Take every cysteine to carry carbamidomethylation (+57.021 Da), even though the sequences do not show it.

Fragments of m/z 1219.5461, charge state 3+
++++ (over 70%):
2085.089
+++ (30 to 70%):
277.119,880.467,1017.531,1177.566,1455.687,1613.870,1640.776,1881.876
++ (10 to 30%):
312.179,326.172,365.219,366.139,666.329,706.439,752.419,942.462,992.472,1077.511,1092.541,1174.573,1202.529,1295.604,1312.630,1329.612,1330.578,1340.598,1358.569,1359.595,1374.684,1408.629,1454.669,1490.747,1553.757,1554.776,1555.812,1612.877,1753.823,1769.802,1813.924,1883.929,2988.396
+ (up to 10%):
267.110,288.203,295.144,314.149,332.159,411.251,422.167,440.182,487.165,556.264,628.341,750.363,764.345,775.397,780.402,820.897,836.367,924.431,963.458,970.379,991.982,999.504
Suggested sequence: EFYSEADASNCMQQIIESVNYCHQNNIVHR, probability 0.90
Mods: only the fixed ones
Calculated monoisotopic mass: 3655.5878 Da
Error: +7.8 ppm
Intensity explained: 31%
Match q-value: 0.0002
Measured neutral mass: 3655.616 Da
Order not fixed by the main ion series: E1-F2, S4-I16, N20-Y21, N25-I27, H29-R30
Labelled peaks:
312.179,y2
411.251,y3
752.419,y6
880.467,y7
1017.531,y8
1177.566,y9
1454.669,y11
1553.757,y12
1640.776,y13
820.897,y13^2
1769.802,y14
277.119,b2
440.182,b3
422.167,b3-H2O

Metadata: Organism of origin: Schistosoma mansoni. Recorded for this sample: material: male posterior third (back end); time: adult, 45 days after mouse infection; sex: male. Enzyme: trypsin.